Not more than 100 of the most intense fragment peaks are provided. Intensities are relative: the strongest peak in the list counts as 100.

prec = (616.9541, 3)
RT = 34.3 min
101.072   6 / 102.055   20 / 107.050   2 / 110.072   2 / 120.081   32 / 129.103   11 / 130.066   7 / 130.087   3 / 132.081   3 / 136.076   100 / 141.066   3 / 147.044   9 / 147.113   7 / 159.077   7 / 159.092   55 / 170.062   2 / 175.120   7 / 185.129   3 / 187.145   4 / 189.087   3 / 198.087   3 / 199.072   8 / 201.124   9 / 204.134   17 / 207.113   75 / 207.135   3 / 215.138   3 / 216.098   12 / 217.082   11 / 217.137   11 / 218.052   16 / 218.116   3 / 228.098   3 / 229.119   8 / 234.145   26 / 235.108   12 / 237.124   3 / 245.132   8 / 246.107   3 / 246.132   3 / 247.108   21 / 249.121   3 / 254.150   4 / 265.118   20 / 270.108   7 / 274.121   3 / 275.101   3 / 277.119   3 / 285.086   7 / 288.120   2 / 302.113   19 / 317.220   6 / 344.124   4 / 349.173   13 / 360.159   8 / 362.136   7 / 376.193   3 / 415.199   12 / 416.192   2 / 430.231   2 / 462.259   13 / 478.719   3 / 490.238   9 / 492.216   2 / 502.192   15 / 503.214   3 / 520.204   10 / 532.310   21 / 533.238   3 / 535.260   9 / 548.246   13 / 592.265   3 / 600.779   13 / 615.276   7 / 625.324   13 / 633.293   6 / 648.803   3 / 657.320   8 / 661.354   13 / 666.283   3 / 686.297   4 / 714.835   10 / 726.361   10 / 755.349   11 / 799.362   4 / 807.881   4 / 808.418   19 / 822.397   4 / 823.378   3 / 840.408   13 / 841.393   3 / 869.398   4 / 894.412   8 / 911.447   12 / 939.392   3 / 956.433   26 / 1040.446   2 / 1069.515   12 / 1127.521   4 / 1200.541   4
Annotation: 101.072 Imm-Q, 110.072 Imm-H, 136.076 Imm-Y, 159.092 Imm-W, 175.120 y1, 207.113 a2, 235.108 b2, 360.159 internal DIM, 376.193 y3, 415.199 internal WDI, 478.719 y8++, 490.238 y4, 535.260 y9++, 592.265 y10-NH3++, 600.779 y10++, 648.803 y11-NH3++, 657.320 y11++, 714.835 y12++, 755.349 y6, 799.362 y13-NH3++, 807.881 y13++, 869.398 y7, 939.392 y8-NH3, 956.433 y8, 1069.515 y9, 1200.541 y10
Rank 1: AYWDIMISNHQNSNR [0.99]
Modifications: none
Molecular formula: C79H117N25O25S
Mass error: +1.7 ppm
Share of listed intensity explained: 40%
Protein's organism: Homo sapiens
Order not shown by the fragments: A1-Y2, H10-Q11, S13-N14

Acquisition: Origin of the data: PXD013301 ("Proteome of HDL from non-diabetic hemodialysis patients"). Sample species: Homo sapiens. Experimental condition: material: HDL from plasma; clinical group: hemodialysis, non-diabetic. Proteins were cut into peptides with trypsin. MS used: Q Exactive.